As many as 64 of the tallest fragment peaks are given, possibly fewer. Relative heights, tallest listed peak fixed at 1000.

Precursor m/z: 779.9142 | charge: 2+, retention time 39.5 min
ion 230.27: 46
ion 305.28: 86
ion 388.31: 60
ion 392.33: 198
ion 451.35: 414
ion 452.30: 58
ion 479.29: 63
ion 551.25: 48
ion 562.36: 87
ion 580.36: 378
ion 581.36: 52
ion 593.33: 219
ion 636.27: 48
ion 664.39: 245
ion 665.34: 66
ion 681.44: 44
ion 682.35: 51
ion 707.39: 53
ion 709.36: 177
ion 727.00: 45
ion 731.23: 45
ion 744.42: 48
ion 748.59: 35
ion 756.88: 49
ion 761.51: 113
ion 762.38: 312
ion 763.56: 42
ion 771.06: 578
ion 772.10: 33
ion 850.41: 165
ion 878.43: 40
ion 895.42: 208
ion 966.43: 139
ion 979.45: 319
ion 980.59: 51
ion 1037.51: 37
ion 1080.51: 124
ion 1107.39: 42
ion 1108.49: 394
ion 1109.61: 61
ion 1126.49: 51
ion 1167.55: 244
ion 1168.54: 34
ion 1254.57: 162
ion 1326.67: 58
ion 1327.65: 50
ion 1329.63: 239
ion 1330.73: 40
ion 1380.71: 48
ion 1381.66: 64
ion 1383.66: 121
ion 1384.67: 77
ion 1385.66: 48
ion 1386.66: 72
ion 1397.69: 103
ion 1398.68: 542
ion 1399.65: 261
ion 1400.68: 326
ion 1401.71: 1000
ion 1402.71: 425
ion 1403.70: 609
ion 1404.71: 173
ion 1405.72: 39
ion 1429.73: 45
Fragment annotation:
451.35: y1 +K(tmtpro)
580.36: y2 +E
709.36: y3 +E
895.42: y5 +DA
966.43: y6 +A
1080.51: y7 +N
1167.55: y8 +S
392.33: b1 +(tmtpro)-S
479.29: b2 +S
593.33: b3 +N
664.39: b4 +A
850.41: b6 +DA
979.45: b7 +E
1108.49: b8 +E
562.36: y2-H2O
878.43: y5-NH3
636.27: a4
762.38: b5-NH3 or y4-H2O
771.06: parent-H2O^2
452.30: y1 isotope
581.36: y2 isotope
665.34: b4 isotope
980.59: b7 isotope
1109.61: b8 isotope
1168.54: y8 isotope
Proposed peptide: (tmtpro)-SSNADAEEK(tmtpro)
ID confidence: 0.99
Modifications: a TMTpro tag on the N-terminus and a TMTpro tag on K9 | Precursor mass error: +0.4 ppm | Matched intensity: 46% | Backbone bonds with an ion: 7 of 8 | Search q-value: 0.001 | From protein: Polyglutamine-binding protein 1 (PQBP1, O60828) | Order taken from the database: D5-A6

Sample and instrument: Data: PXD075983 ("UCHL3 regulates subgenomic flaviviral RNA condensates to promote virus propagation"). The biological source of the sample is Homo sapiens. The peptides come from proteins digested with trypsin. MS2 spectra: CID, acquired on Q Exactive HF. Fragment masses are of low resolution, good to about 0.5 m/z.